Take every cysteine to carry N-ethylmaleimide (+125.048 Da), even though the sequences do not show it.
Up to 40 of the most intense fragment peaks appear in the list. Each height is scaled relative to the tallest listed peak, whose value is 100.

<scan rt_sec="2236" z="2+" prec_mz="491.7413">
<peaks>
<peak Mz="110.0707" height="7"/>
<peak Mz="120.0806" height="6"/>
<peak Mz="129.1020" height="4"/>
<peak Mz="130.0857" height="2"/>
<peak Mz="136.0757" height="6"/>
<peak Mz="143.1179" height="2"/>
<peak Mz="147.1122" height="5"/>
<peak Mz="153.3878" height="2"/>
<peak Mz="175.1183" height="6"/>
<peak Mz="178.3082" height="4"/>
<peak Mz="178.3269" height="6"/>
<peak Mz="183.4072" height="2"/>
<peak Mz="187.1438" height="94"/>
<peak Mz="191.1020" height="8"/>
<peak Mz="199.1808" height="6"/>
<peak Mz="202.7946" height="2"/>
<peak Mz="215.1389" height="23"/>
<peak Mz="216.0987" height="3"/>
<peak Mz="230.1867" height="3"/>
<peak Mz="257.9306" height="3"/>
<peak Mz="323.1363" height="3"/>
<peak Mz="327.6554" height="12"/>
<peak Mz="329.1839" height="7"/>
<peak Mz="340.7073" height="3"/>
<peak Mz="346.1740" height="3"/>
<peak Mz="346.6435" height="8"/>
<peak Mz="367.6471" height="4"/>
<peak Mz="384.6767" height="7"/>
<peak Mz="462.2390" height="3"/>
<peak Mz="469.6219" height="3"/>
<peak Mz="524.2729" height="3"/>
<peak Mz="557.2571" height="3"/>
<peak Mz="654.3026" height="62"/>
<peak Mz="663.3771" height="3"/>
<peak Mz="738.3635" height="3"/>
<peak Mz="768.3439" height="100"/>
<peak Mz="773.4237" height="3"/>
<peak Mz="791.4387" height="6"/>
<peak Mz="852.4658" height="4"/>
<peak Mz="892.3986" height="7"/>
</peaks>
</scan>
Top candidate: TINPCGPR
Certainty: 98%
Modified residues: only the fixed ones
Chemical formula: C41H67N13O13S
Precursor mass error: -2.2 ppm
Intensity explained: 71%
Bonds covered: 5 of 7
Protein match: Glutamyl-tRNA(Gln) amidotransferase subunit A, mitochondrial (FGENESH: predicted gene_2.644, A0A0K3C7D5)
Residues: 125-132
Organism: Rhodotorula toruloides
Precursor neutral mass: 981.468 Da
Order not shown by the fragments: T1-I2, G6-P7
Peak labels:
y1	175.1183
a2	187.1438
b2	215.1389
y5 2+	327.6554
b3	329.1839
y6 2+	384.6767
y4	557.2571
b5	654.3026
y6	768.3439

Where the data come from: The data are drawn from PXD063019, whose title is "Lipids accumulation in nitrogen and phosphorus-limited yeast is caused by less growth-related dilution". Organisms in this study: Yarrowia lipolytica and Rhodotorula toruloides. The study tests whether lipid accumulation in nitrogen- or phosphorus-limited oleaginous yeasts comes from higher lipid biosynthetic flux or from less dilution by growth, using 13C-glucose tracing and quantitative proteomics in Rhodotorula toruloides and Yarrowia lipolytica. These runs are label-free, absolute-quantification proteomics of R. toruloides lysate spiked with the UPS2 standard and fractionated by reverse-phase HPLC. Recorded for this sample: strain: IFO0880; material: cells; method: label-free data-dependent acquisition, Orbitrap Fusion Lumos. Enzyme used for proteolysis: trypsin. Fragmentation = HCD.